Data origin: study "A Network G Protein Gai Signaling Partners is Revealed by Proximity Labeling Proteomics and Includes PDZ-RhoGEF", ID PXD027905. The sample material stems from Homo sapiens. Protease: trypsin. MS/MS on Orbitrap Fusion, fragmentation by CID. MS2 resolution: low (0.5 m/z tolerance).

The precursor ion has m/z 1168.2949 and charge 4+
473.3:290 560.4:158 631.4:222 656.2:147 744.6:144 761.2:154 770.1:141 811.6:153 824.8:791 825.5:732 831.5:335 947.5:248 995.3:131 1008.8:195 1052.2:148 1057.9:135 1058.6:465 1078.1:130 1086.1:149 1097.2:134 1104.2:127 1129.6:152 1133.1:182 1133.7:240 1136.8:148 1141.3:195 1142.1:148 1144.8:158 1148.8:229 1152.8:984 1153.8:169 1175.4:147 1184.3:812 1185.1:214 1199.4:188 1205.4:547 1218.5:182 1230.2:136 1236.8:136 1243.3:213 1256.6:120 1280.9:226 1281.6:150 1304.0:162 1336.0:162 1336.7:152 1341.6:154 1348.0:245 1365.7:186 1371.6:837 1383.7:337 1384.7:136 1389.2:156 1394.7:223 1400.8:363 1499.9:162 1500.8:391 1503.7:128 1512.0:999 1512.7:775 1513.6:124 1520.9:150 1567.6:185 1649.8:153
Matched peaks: 473.3 = y2 | 560.4 = y3 | 631.4 = y4 | 744.6 = y5 | 831.5 = y6 | 1058.6 = y8 | 1336.7 = y10 | 1499.9 = y11 | 1184.3 = y19++ | 1512.0 = y25++ | 1371.6 = y35+++ | 947.5 = b7 | 1383.7 = b11 | 1520.9 = b12 | 824.8 = b13++ | 1152.8 = b19++ | 1280.9 = b32+++ | 1218.5 = b10-H2O | 1365.7 = b11-H2O | 1384.7 = b11 iso1
Interpretation: [+229.1629]-ESLATSEMSAFHQPGPC[+57.0215]EDPSC[+57.0215]LTHGDYYDNLSLASPK[+229.1629] [highly likely, 90%]
PTMs: a TMT 6/10/11-plex tag on the N-terminus, carbamidomethylation on C17, carbamidomethylation on C22 and a TMT 6/10/11-plex tag on K38
Elemental formula: C195[13C]8H307N49[15N]2O69S3
Error: +1.1 ppm
Explained intensity: 46%
Cleavages seen: 14 of 37
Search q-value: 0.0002
Organism: Homo sapiens
Observed mass: 4669.150 Da